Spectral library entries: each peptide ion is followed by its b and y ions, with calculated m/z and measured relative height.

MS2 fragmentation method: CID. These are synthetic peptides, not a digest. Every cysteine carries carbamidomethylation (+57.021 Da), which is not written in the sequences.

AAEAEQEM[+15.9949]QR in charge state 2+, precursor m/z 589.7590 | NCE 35
175.1190(12) y(1)
272.1241(25) b(3)
303.1775(27) y(2)
343.1612(25) b(4)
418.6820(5) y(6)++
450.2129(36) y(3)
454.2005(24) y(7)++
472.2038(40) b(5)
518.7219(46) y(8)++
554.2404(11) y(9)++
579.2555(83) y(4)
600.2624(19) b(6)
707.3141(100) y(5)
729.3050(24) b(7)
836.3567(59) y(6)
876.3404(13) b(8)
907.3938(60) y(7)
1004.3989(14) b(9)
1036.4364(9) y(8)

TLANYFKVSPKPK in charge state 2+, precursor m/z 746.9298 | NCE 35
215.1390(3) b(2)
244.1656(30) y(2)
286.1761(5) b(3)
372.2605(8) y(3)
392.2580(1) y(7)++
400.2191(6) b(4)
419.7265(1) b(7)++
465.7922(1) y(8)++
469.2607(25) b(8)++
469.3133(25) y(4)
547.3239(7) y(9)++
556.3453(68) y(5)
561.3031(1) b(10)++
563.2824(18) b(5)
604.3453(31) y(10)++
625.3506(5) b(11)++
639.8639(100) y(11)++
655.4138(40) y(6)
673.8770(18) b(12)++
696.4059(10) y(12)++
710.3508(10) b(6)
783.5087(41) y(7)
838.4457(8) b(7)
930.5771(70) y(8)
937.5142(63) b(8)
1024.5463(42) b(9)
1093.6405(27) y(9)
1121.5990(3) b(10)
1207.6833(16) y(10)
1249.6940(76) b(11)
1278.7205(22) y(11)
1346.7467(1) b(12)

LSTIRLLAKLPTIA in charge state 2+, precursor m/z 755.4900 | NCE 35
302.1711(1) b(3)
304.1867(2) y(3)
357.2314(1) y(7)++
399.2658(1) b(7)++
401.2395(36) y(4)
415.2551(1) b(4)
470.3155(2) y(9)++
498.8318(2) b(9)++
514.3235(16) y(5)
548.3661(3) y(10)++
555.3739(15) b(10)++
571.3562(8) b(5)
603.9003(9) b(11)++
604.9081(2) y(11)++
642.4185(20) y(6)
654.4241(22) b(12)++
684.4403(22) b(6)
698.9479(10) y(13)++
710.9661(67) b(13)++
713.4556(11) y(7)
797.5244(32) b(7)
826.5397(4) y(8)
868.5615(42) b(8)
939.6237(4) y(9)
996.6564(48) b(9)
1095.7249(2) y(10)
1109.7405(100) b(10)
1206.7932(1) b(11)
1208.8090(1) y(11)
1307.8409(2) b(12)
1309.8566(1) y(12)
1396.8887(1) y(13)
1420.9250(1) b(13)

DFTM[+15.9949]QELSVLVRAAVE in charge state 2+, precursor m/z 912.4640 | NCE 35
263.1026(1) b(2)
318.1660(1) y(3)
364.1503(1) b(3)
389.2031(2) y(4)
472.2822(1) y(9)++
511.1857(2) b(4)
545.3042(35) y(5)
593.3455(1) y(11)++
639.2443(2) b(5)
644.3726(16) y(6)
657.3748(1) y(12)++
718.3661(4) b(12)++
730.8925(5) y(13)++
753.8847(21) b(13)++
757.4567(33) y(7)
768.2869(6) b(6)
781.4163(7) y(14)++
789.4033(86) b(14)++
838.9374(100) b(15)++
854.9506(3) y(15)++
856.5251(7) y(8)
881.3710(11) b(7)
943.5571(13) y(9)
968.4030(4) b(8)
1056.6411(5) y(10)
1067.4714(9) b(9)
1180.5554(10) b(10)
1185.6837(3) y(11)
1279.6239(19) b(11)
1313.7423(2) y(12)
1435.7250(6) b(12)
1460.7777(1) y(13)
1506.7621(3) b(13)
1561.8254(1) y(14)
1577.7992(8) b(14)
1676.8677(1) b(15)

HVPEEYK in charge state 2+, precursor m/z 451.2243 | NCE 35
147.1128(2) y(1)
232.1186(1) b(4)++
237.1346(44) b(2)
310.1761(16) y(2)
378.1716(2) b(6)++
382.6949(2) y(6)++
439.2187(15) y(3)
463.2299(4) b(4)
568.2613(2) y(4)
592.2725(22) b(5)
665.3141(100) y(5)
755.3359(5) b(6)
764.3825(9) y(6)

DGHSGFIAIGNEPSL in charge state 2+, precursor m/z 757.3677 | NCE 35
219.1339(2) y(2)
310.1146(1) b(3)
316.1867(49) y(3)
393.1825(1) b(8)++
397.1466(2) b(4)
445.2293(5) y(4)
449.7245(1) b(9)++
454.1681(4) b(5)
478.2352(1) b(10)++
535.2567(1) b(11)++
559.2722(4) y(5)
599.7780(9) b(12)++
601.2365(9) b(6)
616.2937(54) y(6)
648.3044(6) b(13)++
671.3435(4) y(13)++
691.8204(85) b(14)++
699.8542(6) y(14)++
714.3206(31) b(7)
729.3777(51) y(7)
785.3577(25) b(8)
800.4149(22) y(8)
898.4418(100) b(9)
913.4989(6) y(9)
955.4632(7) b(10)
1060.5674(2) y(10)
1069.5061(11) b(11)
1117.5887(1) y(11)
1198.5487(69) b(12)
1204.6208(1) y(12)
1295.6014(1) b(13)
1341.6797(1) y(13)
1382.6335(1) b(14)
1398.7012(1) y(14)

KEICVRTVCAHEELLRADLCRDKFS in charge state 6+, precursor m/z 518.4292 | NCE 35
186.1181(1) b(3)++
191.1103(1) y(3)++
218.1186(1) y(5)+++
248.6237(1) y(4)++
253.1183(8) y(2)
258.1448(2) b(2)
266.1334(1) b(4)++
271.4622(1) y(6)+++
296.4971(1) b(7)+++
329.5199(3) b(8)+++
347.4992(1) y(8)+++
371.1782(4) y(9)+++
371.2289(4) b(3)
381.2133(5) y(3)
382.8635(2) b(9)+++
393.7182(3) b(6)++
406.5425(2) b(10)+++
423.2119(4) y(10)+++
444.2420(4) b(7)++
452.2288(6) b(11)+++
460.9066(4) y(11)+++
463.2317(51) y(7)++
493.7762(100) b(8)++
495.2430(42) b(12)+++
496.2402(22) y(4)
498.6013(78) y(12)+++
538.2572(11) b(13)+++
541.6155(47) y(13)+++
556.2637(12) y(9)++
573.7916(12) b(9)++
575.9519(17) b(14)+++
584.6297(45) y(14)+++
609.3101(10) b(10)++
630.3160(60) y(15)+++
630.3279(60) b(5)
652.3413(6) y(5)
653.9950(20) y(16)+++
677.8395(47) b(11)++
689.3593(3) b(17)+++
690.8563(7) y(11)++
740.3614(6) y(18)+++
742.3608(7) b(12)++
747.3983(5) y(12)++
765.3963(1) b(19)+++
774.0439(3) y(19)+++
786.4291(5) b(6)
806.8821(1) b(13)++
811.9196(4) y(13)++
812.3719(7) y(6)
818.7399(2) b(20)+++
826.0776(2) y(20)+++
870.7736(2) b(21)+++
876.4409(10) y(14)++
887.4767(1) b(7)
912.4440(1) y(22)+++
919.9662(1) b(15)++
925.4560(2) y(7)
944.9703(2) y(15)++
986.5452(1) b(8)
1000.8370(1) b(24)+++
1033.5353(1) b(17)++
1040.4829(1) y(8)
1111.5200(1) y(9)
1147.5908(1) b(19)++
1217.6129(1) b(10)
1238.6128(1) y(20)++

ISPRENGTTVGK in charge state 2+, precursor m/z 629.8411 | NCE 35
201.1234(3) b(2)
204.1343(19) y(2)
298.1761(1) b(3)
303.2027(15) y(3)
349.1850(1) b(6)++
377.6957(1) b(7)++
403.2061(1) y(8)++
404.2504(11) y(4)
428.2196(2) b(8)++
454.2773(9) b(4)
478.7434(55) b(9)++
481.2567(4) y(9)++
505.2980(7) y(5)
528.2776(4) b(10)++
529.7831(100) y(10)++
556.7884(22) b(11)++
562.3195(7) y(6)
573.2991(21) y(11)++
583.3198(11) b(5)
676.3624(7) y(7)
697.3628(8) b(6)
754.3842(6) b(7)
805.4050(5) y(8)
855.4319(17) b(8)
956.4796(48) b(9)
961.5061(2) y(9)
1055.5480(67) b(10)
1058.5588(18) y(10)
1112.5695(30) b(11)
1145.5909(2) y(11)

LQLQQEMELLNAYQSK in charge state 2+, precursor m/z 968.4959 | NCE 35
355.2340(5) b(3)
362.2034(8) y(3)
483.2926(4) b(4)
525.2667(28) y(4)
533.2824(1) y(9)++
596.3038(23) y(5)
611.3511(11) b(5)
663.3239(11) y(11)++
710.3468(100) y(6)
727.3532(4) y(12)++
740.3937(15) b(6)
791.3825(3) y(13)++
823.4308(46) y(7)
847.9246(22) y(14)++
871.4342(11) b(7)
911.9538(4) y(15)++
936.5149(41) y(8)
1000.4768(14) b(8)
1065.5575(25) y(9)
1113.5609(23) b(9)
1196.5980(27) y(10)
1226.6449(48) b(10)
1325.6406(23) y(11)
1340.6879(9) b(11)
1411.7250(20) b(12)
1453.6991(20) y(12)
1574.7883(12) b(13)
1581.7577(8) y(13)
1694.8418(8) y(14)
1702.8469(8) b(14)
1789.8789(2) b(15)

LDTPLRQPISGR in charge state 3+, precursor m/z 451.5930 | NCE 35
160.0899(1) y(3)++
175.1190(3) y(1)
229.1183(25) b(2)
232.1404(1) y(2)
265.1583(28) y(5)++
319.1725(21) y(3)
329.1876(2) y(6)++
330.1660(21) b(3)
348.7056(3) b(6)++
407.2381(7) y(7)++
412.7349(12) b(7)++
427.2187(1) b(4)
432.2565(7) y(4)
461.2613(2) b(8)++
463.7802(15) y(8)++
512.3065(100) y(9)++
517.8033(8) b(9)++
529.3093(26) y(5)
540.3028(2) b(5)
561.3193(3) b(10)++
562.8304(86) y(10)++
589.8300(1) b(11)++
620.3439(26) y(11)++
657.3679(3) y(6)
696.4039(1) b(6)
824.4625(3) b(7)